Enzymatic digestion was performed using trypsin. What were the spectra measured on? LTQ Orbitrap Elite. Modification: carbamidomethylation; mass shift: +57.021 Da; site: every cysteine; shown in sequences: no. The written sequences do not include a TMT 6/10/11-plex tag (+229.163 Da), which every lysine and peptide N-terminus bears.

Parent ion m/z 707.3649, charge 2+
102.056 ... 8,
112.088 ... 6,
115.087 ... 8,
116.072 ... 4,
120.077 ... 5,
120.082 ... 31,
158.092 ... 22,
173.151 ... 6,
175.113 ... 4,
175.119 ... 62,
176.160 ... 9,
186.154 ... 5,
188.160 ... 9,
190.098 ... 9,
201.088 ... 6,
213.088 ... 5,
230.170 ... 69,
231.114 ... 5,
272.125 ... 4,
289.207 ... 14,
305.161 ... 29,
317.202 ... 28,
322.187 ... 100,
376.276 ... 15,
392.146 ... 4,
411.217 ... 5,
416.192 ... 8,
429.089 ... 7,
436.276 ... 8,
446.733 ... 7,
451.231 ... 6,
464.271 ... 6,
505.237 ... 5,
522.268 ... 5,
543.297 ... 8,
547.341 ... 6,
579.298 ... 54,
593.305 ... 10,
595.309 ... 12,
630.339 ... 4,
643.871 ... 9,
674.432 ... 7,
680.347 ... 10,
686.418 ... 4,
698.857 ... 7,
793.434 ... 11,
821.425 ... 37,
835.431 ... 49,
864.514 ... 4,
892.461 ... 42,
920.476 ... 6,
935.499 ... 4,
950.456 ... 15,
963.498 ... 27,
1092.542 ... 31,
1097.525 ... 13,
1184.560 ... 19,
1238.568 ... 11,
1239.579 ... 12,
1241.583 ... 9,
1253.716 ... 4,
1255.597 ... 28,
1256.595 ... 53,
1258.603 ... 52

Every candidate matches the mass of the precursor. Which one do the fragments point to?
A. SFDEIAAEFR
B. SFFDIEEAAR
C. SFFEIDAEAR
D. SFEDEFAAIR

A, i.e. SFDEIAAEFR.

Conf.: 99%
Fragment assignments: 102.056 imm(E), 112.088 imm(R-NH3), 120.082 imm(F), 158.092 y(1)-NH3, 175.119 y(1), 201.088 internal AE, 230.170 tag ion, 272.125 internal AAE, 289.207 a(1), 305.161 y(2)-NH3, 317.202 b(1), 322.187 y(2), 392.146 internal FDE, 436.276 a(2), 451.231 y(3), 464.271 b(2), 505.237 y(4)-NH3, 522.268 y(4), 579.298 b(3), 593.305 y(5), 698.857 precursor-NH3^2+, 793.434 a(5), 821.425 b(5), 835.431 y(7), 892.461 b(6), 935.499 a(7), 950.456 y(8), 963.498 b(7), 1092.542 b(8), 1097.525 y(9)